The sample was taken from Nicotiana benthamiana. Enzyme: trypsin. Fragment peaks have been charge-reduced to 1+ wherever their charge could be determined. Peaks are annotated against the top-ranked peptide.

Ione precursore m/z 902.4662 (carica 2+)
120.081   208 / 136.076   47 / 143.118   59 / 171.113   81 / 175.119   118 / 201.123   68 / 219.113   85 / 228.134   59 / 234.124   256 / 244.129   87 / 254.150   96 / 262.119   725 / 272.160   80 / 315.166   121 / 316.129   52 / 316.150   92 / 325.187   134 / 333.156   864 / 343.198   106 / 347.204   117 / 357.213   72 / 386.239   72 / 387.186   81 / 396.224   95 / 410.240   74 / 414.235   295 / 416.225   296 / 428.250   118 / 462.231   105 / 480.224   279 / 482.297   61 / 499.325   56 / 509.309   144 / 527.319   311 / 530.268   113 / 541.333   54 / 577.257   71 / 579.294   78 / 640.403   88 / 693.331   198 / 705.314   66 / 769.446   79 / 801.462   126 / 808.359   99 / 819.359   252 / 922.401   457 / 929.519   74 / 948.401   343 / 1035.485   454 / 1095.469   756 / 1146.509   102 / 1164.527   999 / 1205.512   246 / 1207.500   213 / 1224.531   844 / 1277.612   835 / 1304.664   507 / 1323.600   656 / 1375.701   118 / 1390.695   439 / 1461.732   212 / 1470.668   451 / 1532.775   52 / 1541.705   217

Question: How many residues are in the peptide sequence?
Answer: 17 residues in total.

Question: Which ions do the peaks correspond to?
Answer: 175.119: y1; 416.225: y4; 530.268: y5; 693.331: y6; 808.359: y7; 922.401: y8; 1035.485: y9; 1164.527: y10; 1277.612: y11; 1390.695: y12; 1461.732: y13; 1532.775: y14; 171.113: b2; 272.160: b3; 343.198: b4; 414.235: b5; 527.319: b6; 640.403: b7; 769.446: b8; 1146.509: y10-H2O; 254.150: b3-H2O; 325.187: b4-H2O; 396.224: b5-H2O; 509.309: b6-H2O; 143.118: a2; 386.239: a5; 499.325: a6; 201.123: VT internal; 228.134: IN internal; 244.129: TAA internal; 357.213: TAAL internal; 136.076: imm. Y

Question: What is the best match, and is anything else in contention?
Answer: AVTAALIEINDYNPSGR (99%)